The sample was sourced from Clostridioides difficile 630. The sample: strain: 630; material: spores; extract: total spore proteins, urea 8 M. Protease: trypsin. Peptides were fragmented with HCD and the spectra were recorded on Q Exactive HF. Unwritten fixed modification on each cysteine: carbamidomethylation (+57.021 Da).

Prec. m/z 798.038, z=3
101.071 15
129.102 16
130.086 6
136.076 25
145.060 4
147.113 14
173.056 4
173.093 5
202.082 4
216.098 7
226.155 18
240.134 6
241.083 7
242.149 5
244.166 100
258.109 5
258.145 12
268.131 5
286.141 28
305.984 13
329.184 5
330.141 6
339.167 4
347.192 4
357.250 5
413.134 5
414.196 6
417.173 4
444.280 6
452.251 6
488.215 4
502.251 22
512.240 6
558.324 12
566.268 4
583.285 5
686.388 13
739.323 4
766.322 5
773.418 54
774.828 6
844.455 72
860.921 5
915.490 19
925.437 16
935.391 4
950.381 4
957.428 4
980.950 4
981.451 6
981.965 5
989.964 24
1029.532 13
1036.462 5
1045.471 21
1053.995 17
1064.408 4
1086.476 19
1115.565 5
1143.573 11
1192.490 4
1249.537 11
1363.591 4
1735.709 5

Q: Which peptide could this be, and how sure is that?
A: N(+0.98)GLQEEEREYNNAASQNSLPK [firm]

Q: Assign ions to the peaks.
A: 244.166 y2, 844.455 y8, 773.418 y7, 286.141 b3, 136.076 imm Y, 989.964 y17++, 1045.471 y18-NH3++, 915.490 y9, 1086.476 b9, 226.155 y2-H2O, 1053.995 y18++, 925.437 y16++, 129.102 y1-H2O, 101.071 imm Q, 147.113 y1, 686.388 y6, 1029.532 y10, 258.145 a3, 558.324 y5, 1249.537 b10, 1143.573 y11, 216.098 internal-SQ, 414.196 b4, 130.086 y1-NH3, 774.828 b13++, 981.451 y17-NH3++, 330.141 internal-SQN, 444.280 y4, 258.109 internal-QE, 766.322 b13-NH3++, 268.131 b3-H2O, 860.921 y15++, 357.250 y3, 242.149 internal-LQ, 1363.591 b11, 202.082 internal-NS, 173.056 b2, 417.173 internal-SQNS, 980.950 y17-H2O++, 739.323 b12++, 145.060 a2, 957.428 b8

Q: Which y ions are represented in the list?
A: y1, y2, y3, y4, y5, y6, y7, y8, y9, y10, y11, y15, y16, y17 and y18.

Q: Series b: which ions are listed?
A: b2, b3, b4, b8, b9, b10, b11, b12 and b13.